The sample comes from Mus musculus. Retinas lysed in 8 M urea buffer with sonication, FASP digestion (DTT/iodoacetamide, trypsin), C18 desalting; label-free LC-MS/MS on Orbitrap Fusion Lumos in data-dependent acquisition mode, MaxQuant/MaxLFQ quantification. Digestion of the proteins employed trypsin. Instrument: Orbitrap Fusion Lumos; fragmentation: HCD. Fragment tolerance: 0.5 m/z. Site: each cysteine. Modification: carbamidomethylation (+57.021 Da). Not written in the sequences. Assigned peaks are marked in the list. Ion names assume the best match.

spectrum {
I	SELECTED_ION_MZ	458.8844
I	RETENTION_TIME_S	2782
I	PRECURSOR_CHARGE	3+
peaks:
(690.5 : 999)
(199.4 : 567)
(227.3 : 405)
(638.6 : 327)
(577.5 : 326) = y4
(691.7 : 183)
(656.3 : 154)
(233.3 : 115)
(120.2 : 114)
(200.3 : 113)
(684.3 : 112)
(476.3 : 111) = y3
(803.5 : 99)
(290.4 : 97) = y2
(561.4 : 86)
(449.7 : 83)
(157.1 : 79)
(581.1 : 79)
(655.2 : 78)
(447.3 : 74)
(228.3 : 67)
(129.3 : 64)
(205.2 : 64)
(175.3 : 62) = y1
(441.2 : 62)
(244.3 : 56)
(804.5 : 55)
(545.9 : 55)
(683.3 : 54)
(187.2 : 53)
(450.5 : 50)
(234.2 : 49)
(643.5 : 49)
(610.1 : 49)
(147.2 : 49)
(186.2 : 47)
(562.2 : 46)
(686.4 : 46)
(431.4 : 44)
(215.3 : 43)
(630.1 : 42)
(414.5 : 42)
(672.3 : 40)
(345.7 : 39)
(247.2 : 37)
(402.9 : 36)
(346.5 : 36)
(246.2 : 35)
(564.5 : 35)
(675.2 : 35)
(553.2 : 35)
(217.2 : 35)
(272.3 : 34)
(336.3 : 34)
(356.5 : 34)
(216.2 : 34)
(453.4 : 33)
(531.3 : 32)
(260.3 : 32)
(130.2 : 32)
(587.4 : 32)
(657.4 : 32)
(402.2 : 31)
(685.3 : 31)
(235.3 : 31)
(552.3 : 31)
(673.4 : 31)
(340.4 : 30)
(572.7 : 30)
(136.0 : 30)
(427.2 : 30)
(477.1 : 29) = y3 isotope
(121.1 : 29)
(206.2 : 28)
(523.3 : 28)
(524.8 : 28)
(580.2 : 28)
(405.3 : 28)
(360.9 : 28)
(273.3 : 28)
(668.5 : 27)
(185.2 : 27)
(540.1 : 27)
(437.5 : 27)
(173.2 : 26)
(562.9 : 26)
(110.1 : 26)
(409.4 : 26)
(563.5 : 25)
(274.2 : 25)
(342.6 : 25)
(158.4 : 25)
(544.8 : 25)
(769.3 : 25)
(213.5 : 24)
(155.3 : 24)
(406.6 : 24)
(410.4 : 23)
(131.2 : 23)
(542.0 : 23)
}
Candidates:
1. QAAPDSLDTWN[+0.9840]R (prob. 35%)
2. EGSPAELQCEVR (prob. 5%)
3. another sequence or form (prob. 60%)
Precursor neutral mass: 1373.631 Da